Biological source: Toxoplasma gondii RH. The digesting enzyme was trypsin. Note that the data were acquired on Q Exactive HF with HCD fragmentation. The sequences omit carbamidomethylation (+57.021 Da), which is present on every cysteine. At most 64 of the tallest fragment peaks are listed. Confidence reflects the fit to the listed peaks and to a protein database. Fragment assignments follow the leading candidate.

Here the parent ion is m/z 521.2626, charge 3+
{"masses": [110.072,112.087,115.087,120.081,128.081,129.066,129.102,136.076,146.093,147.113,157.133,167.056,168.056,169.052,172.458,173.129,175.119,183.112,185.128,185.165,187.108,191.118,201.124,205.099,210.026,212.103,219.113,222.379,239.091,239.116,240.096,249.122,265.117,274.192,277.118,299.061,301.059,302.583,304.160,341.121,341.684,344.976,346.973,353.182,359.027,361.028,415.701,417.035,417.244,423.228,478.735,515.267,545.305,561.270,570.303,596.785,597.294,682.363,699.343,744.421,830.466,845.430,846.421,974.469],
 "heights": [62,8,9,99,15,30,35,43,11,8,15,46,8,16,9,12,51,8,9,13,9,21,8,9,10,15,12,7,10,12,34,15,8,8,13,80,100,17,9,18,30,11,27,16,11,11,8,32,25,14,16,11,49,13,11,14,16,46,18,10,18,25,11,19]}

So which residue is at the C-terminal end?
R = arginine.

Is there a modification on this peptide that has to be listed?
None.

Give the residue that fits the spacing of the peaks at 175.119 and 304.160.
The gap amounts to 129.041; the matching residue is glutamate (E) at residue mass 129.043.

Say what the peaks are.
F immonium (120.081) | H immonium (110.072) | y1+ (175.119) | y4+ (545.305) | y5+ (682.363) | Y immonium (136.076) | b2-NH3+ (240.096) | y5++ (341.684) | y3+ (417.244) | y6+ (845.430) | internal AF-CO (191.118) | y7+ (974.469) | b6-H2O+ (699.343) | y7-H2O++ (478.735) | b3-NH3+ (353.182) | internal FE-CO (249.122) | internal LA-CO (157.133) | y9++ (596.785) | b4-H2O+ (423.228) | y8++ (561.270) | internal FE (277.118) | internal AF (219.113) | b2-H2O+ (239.116) | precursor-H2O+++ (515.267) | b5-H2O+ (570.303) | y2+ (304.160) | internal LA (185.128) | R-NH3 immonium (112.087)

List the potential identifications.
QQLAFEYHQLER
Confidence in the match: firm

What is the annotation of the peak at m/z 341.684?
The annotation at m/z 341.684 is y5++, which stands for the last 5 residues (HQLER), charge 2+.

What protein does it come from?
Uncharacterized protein (BN1205_060055, V4ZAT8), residues 142 to 153.

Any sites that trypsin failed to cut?
No missed sites.